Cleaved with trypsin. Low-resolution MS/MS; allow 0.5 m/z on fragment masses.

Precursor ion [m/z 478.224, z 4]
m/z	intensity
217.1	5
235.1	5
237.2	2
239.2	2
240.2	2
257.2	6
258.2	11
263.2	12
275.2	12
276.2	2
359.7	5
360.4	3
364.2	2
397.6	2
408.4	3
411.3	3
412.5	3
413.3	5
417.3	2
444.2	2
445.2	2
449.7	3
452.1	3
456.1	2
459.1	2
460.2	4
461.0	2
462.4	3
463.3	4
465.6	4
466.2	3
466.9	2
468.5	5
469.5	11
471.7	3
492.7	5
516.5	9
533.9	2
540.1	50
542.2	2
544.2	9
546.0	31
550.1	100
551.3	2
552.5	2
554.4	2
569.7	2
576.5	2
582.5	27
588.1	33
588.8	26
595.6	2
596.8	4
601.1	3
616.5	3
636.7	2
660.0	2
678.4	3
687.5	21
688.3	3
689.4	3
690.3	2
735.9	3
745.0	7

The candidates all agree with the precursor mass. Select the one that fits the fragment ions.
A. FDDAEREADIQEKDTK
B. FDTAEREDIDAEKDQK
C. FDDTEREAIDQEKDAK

B, i.e. FDTAEREDIDAEKDQK. Totals of matched b and y ions: 6 for A, 17 for B and 9 for C.

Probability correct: 98%
Identified fragments:
* 235.1 = a(2)
* 258.2 = y(2)-NH3
* 263.2 = b(2)
* 275.2 = y(2)
* 364.2 = b(3)
* 516.5 = y(13)+++
* 544.2 = y(14)-H2O+++
* 546.0 = b(14)+++
* 550.1 = y(14)+++
* 596.8 = b(10)++